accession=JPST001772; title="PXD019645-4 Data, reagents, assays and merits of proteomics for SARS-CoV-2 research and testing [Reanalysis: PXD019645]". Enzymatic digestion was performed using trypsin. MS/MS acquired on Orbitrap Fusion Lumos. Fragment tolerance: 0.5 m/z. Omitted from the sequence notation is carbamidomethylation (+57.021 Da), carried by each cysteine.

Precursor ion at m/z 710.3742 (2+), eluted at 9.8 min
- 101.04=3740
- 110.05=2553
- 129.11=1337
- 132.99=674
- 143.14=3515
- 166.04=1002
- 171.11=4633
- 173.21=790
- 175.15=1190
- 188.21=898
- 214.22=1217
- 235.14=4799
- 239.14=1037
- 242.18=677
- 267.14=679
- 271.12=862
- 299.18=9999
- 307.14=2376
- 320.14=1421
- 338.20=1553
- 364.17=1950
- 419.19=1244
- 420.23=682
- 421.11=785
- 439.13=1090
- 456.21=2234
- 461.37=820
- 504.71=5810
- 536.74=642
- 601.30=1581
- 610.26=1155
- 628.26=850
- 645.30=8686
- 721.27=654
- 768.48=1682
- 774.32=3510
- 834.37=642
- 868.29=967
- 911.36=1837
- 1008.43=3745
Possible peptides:
1. GLQIPHEPELMR 99%
Modified residues: none
Molecular formula: C62H102N18O18S
Theoretical neutral mass: 1418.7340 Da
Matched intensity: 59%
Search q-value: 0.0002
Order taken from the database: G1-L2, P8-E9, L10-M11
Interpreted peaks: 110.05 imm(H); 143.14 a2; 171.11 b2; 175.15 y1; 271.12 a3; 299.18 b3; 419.19 y3; 456.21 y7^2; 504.71 y8^2; 628.26 y5-NH3 or b6-H2O; 645.30 y5; 774.32 y6; 911.36 y7; 1008.43 y8